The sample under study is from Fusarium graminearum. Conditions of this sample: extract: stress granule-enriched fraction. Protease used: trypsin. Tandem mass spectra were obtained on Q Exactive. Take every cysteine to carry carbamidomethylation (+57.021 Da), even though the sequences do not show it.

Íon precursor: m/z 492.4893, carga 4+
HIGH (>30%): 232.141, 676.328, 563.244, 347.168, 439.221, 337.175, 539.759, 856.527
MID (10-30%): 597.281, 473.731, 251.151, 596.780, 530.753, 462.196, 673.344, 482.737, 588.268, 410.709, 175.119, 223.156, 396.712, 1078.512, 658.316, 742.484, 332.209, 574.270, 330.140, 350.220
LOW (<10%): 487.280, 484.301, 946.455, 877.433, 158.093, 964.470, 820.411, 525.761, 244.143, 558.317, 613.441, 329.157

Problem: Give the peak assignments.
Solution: 232.14 [y2], 676.33 [y6], 563.24 [y5], 347.17 [y3], 439.22 [b8 2+], 337.18 [b6 2+], 539.76 [b10 2+], 597.28 [b11 2+ iso1], 473.73 [b9-H2O 2+], 251.15 [b2], 596.78 [b11 2+], 530.75 [b10-H2O 2+], 462.20 [y4], 673.34 [b6], 482.74 [b9 2+], 588.27 [b11-NH3 2+], 410.71 [b7 2+], 175.12 [y1], 223.16 [a2], 1078.51 [b10], 658.32 [y6-H2O], 332.21 [b3-H2O], 574.27 [y11 2+], 330.14 [y3-NH3], 350.22 [b3], 487.28 [b4], 946.46 [b9-H2O], 877.43 [b8], 158.09 [y1-NH3], 964.47 [b9], 820.41 [b7], 244.14 [b4 2+], 558.32 [b5], 329.16 [y3-H2O]

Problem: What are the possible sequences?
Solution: HLVHADFGSNNVLTDN(+0.98)GR [0.99]